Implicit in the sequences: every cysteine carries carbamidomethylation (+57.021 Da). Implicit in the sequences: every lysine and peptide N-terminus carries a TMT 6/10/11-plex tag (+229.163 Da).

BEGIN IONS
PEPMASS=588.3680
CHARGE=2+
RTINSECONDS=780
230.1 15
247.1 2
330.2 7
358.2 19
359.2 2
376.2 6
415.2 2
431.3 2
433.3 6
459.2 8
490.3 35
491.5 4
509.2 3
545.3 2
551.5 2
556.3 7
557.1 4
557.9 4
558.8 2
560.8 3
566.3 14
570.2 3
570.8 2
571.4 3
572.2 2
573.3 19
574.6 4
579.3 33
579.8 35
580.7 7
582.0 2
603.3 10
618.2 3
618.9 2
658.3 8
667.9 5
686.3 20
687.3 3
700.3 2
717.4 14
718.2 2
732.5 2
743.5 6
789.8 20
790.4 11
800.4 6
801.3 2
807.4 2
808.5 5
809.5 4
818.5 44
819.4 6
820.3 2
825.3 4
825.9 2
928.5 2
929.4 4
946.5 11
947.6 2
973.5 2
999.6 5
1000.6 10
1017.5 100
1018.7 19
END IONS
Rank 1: QTNIGGK (prob. 99%)
Chemical formula: C45[13C]8H92N12[15N]2O15
Theoretical neutral mass: 1174.7076 Da
Precursor mass error: +11.8 ppm
Intensity explained: 43%
Bond coverage: 6 of 6
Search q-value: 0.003
Precursor neutral mass: 1174.721 Da
Residues the ladder does not order: none
Fragment ions: 330.2 (a1) | 358.2 (b1) | 376.2 (y1) | 415.2 (y2-18) | 431.3 (a2) | 433.3 (y2) | 459.2 (b2) | 490.3 (y3) | 491.5 (y3 iso1) | 545.3 (a3) | 556.3 (b3-17) | 573.3 (b3) | 579.8 (prec-18^2) | 603.3 (y4) | 686.3 (b4) | 687.3 (b4 iso1) | 717.4 (y5) | 718.2 (y5 iso1) | 743.5 (b5) | 818.5 (y6) | 819.4 (y6 iso1)

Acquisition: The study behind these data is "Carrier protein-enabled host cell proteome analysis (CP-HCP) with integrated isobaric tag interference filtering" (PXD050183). Sample: Escherichia coli. Conditions of this sample: strain: DH5-alpha; material: cell lysate digest; medium: LB broth. Digestion of the proteins employed trypsin. Acquisition details: instrument Orbitrap Fusion, fragmentation CID. Expect fragment mass errors of up to 0.5 m/z.